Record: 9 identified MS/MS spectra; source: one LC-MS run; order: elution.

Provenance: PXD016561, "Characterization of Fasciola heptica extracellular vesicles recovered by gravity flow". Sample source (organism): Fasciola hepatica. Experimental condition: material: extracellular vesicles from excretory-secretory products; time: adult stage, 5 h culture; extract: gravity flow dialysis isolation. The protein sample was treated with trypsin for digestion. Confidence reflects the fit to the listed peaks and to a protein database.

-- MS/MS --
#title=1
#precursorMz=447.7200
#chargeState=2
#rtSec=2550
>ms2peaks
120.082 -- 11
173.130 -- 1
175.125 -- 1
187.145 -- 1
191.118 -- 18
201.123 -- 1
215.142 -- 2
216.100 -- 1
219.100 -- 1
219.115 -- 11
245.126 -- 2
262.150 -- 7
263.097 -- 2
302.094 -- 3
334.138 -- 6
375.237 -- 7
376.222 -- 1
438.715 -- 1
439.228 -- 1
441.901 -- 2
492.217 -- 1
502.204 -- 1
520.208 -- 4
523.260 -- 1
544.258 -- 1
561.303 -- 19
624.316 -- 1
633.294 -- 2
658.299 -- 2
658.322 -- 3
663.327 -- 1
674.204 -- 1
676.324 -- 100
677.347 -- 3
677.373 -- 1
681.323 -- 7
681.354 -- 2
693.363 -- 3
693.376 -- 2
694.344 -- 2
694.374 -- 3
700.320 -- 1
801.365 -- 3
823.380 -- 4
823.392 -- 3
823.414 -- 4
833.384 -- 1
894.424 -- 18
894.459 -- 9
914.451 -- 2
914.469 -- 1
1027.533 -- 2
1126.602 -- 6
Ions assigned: y(2) = 262.150, y(3) = 375.237, y(5) = 561.303, y(6) = 676.324, y(7) = 823.392, b(2) = 219.115, b(3) = 334.138, b(5) = 520.208, b(6) = 633.294, y(2)-17 = 245.126, y(6)-18 = 658.322, b(5)-18 = 502.204, a(2) = 191.118, parent-18^2 = 438.715, internal IS-28 = 173.130, internal IS = 201.123, imm(F) = 120.082
Candidate sequences:
1. AFDDAISR | very strong

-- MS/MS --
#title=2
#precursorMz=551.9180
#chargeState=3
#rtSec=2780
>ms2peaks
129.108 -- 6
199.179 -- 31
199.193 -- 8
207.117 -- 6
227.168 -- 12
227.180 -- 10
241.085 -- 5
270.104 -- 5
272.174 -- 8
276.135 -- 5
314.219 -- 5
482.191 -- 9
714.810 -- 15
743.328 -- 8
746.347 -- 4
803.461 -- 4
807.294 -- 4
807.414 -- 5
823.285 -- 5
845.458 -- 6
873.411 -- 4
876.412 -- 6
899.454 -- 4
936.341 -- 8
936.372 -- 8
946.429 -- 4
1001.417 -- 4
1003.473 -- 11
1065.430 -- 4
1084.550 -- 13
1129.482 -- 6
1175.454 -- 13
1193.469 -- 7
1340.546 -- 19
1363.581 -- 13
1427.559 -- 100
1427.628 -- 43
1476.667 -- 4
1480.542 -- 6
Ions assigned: y(3) = 482.191, y(7) = 936.372, y(8) = 1065.430, y(9) = 1193.469, y(10) = 1340.546, y(11) = 1427.559, b(2) = 227.180, y(6)-64 = 743.328, y(8)-64 = 1001.417, y(9)-64 = 1129.482, y(9)-18 = 1175.454, y(11)-64 = 1363.581, y(12)-64 = 1476.667, a(2) = 199.179, internal FQ = 276.135
Candidate sequences:
1. LISFQEESTHC[Carbamidomethyl]M[Oxidation]R | strong

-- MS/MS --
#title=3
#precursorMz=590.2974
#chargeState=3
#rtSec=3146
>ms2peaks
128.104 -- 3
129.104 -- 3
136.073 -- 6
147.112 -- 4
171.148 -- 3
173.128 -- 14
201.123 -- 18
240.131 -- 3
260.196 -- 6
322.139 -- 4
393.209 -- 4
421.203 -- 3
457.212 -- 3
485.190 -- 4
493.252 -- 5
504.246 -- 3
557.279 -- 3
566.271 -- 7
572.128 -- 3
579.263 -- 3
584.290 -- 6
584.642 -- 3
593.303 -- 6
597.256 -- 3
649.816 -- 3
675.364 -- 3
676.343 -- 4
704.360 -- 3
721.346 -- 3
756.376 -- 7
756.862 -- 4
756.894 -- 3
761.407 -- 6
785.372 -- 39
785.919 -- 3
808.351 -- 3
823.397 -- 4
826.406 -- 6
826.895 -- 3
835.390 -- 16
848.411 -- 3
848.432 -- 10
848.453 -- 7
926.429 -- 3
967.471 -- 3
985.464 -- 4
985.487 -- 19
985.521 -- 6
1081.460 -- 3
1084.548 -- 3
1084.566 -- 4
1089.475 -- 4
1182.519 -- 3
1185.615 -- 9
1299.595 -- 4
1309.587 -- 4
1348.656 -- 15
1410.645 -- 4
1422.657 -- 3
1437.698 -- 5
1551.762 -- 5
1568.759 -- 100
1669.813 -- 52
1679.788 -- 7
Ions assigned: y(1) = 147.112, y(2) = 260.196, y(7) = 761.407, y(8) = 848.432, y(9) = 985.487, y(9)^2 = 493.252, y(10) = 1084.566, y(11) = 1185.615, y(11)^2 = 593.303, y(12) = 1348.656, y(13)^2 = 756.376, y(14) = 1568.759, y(15) = 1669.813, b(2) = 201.123, b(4) = 421.203, y(9)-18 = 967.471, y(14)-17 = 1551.762, y(15)-18^2 = 826.406, y(15)-17^2 = 826.895, b(3)-18 = 240.131, b(5)-18 = 566.271, a(2) = 173.128, a(4) = 393.209, parent-18^3 = 584.290, internal TGY = 322.139, imm(Y) = 136.073
Candidate sequences:
1. VTGYYTVHSGSEVELK | very strong

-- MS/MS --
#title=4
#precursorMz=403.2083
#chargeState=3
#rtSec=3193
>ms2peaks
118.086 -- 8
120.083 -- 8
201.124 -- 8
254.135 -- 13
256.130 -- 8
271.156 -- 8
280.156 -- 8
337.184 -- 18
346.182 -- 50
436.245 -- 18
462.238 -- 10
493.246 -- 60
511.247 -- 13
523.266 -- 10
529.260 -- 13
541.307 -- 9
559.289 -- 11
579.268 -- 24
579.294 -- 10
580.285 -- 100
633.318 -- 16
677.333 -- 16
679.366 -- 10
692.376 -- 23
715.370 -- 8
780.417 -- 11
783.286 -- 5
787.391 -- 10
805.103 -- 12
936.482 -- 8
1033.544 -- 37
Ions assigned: y(3) = 346.182, y(4) = 493.246, y(5) = 580.285, y(6) = 679.366, y(9) = 936.482, y(10) = 1033.544, b(6) = 529.260, b(8) = 715.370, b(6)-18 = 511.247, internal VT = 201.124, imm(F) = 120.083
Candidate sequences:
1. SSPGVTVSFGNR | very strong

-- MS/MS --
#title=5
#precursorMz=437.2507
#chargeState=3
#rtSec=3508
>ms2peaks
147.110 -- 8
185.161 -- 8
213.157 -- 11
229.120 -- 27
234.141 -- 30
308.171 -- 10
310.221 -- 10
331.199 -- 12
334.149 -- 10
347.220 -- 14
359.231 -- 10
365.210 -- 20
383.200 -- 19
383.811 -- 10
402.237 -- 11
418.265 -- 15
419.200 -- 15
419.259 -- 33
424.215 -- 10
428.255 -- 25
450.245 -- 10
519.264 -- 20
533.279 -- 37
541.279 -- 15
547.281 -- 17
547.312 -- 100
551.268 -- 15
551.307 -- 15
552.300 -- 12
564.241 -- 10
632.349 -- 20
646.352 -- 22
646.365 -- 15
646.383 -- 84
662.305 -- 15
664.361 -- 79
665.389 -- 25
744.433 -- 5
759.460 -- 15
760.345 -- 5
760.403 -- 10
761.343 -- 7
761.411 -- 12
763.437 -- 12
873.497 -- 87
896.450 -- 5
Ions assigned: y(1) = 147.110, y(2) = 234.141, y(4) = 418.265, y(5) = 547.312, y(6) = 646.383, y(7) = 759.460, b(6) = 664.361, b(7) = 763.437, b(5)-18 = 533.279, b(6)-18 = 646.352, internal VE = 229.120
Candidate sequences:
1. KYGTTLVEAISK | very strong

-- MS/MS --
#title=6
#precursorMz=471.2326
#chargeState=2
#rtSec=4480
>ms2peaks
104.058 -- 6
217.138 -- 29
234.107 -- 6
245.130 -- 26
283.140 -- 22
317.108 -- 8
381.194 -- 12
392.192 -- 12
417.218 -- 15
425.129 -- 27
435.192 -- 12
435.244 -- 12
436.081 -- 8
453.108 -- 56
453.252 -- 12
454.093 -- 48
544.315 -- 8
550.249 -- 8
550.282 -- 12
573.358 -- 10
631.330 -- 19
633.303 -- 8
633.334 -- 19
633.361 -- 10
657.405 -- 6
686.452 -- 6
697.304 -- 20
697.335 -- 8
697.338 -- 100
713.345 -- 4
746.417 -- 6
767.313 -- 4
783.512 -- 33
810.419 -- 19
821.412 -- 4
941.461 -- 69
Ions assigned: y(5) = 697.335, y(6) = 810.419, b(2) = 245.130, y(5)-64 = 633.334, y(6)-64 = 746.417, a(2) = 217.138, parent = 941.461
Candidate sequences:
1. MLFIM[Oxidation]DR | strong

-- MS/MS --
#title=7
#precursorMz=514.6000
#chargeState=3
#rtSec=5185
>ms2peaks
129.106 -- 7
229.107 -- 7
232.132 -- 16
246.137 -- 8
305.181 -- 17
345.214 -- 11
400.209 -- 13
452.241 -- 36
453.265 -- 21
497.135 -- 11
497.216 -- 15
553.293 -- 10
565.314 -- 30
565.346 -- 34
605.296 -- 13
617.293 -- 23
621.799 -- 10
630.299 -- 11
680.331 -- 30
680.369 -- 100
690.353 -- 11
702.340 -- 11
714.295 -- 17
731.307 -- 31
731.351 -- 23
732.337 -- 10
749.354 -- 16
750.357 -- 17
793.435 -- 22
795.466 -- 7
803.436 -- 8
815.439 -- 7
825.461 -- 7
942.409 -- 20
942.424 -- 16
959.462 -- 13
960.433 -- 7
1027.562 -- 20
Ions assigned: y(3) = 305.181, y(6) = 680.369, y(7) = 793.435, b(6) = 749.354, b(5)-18 = 617.293, b(8)-18 = 959.462, b(8)-17 = 960.433
Candidate sequences:
1. EYKDVNIDIFGTK | strong

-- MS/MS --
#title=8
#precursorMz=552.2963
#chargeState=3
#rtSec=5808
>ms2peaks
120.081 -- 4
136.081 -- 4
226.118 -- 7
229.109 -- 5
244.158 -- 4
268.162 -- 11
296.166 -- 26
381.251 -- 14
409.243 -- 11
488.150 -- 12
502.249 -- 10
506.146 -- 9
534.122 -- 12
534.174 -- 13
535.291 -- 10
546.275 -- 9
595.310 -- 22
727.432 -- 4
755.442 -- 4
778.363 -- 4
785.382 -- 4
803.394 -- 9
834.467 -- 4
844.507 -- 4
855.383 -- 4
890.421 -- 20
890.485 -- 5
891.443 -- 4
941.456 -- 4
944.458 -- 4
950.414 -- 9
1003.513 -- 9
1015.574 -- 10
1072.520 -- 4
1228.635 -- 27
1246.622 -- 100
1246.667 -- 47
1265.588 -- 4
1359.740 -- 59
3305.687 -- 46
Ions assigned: y(6) = 803.394, y(7) = 890.421, y(8) = 1003.513, y(10)^2 = 595.310, y(11) = 1246.622, y(12) = 1359.740, b(3) = 296.166, b(4) = 409.243, y(6)-18 = 785.382, y(11)-18 = 1228.635, b(6)-18 = 535.291, b(9)-18 = 834.467, a(3) = 268.162, a(4) = 381.251
Candidate sequences:
1. [Gln->pyro-Glu]-QAILGSVLSQDKEQR | strong

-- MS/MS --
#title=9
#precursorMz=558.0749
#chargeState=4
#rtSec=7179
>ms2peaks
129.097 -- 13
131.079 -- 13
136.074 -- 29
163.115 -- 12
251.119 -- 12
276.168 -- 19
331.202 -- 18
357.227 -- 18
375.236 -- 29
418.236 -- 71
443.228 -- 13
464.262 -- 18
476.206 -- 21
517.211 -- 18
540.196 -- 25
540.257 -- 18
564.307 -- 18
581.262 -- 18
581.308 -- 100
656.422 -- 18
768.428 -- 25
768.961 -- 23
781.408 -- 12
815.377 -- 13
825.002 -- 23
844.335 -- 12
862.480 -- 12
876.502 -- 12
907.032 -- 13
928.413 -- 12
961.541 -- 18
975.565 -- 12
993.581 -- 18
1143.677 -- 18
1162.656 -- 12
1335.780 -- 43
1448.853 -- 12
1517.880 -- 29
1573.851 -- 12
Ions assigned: y(3) = 331.202, y(4) = 418.236, y(5) = 581.308, y(7) = 781.408, y(9) = 993.581, y(15) = 1573.851, b(2) = 276.168, b(3) = 375.236, b(6) = 656.422, b(13) = 1335.780, b(14) = 1448.853, b(16)^2 = 825.002, y(8)-18 = 876.502, y(9)-18 = 975.565, b(3)-18 = 357.227, b(15)-18 = 1517.880, imm(Y) = 136.074
Candidate sequences:
1. FKVPAISLATHAVLSLYSVGR | strong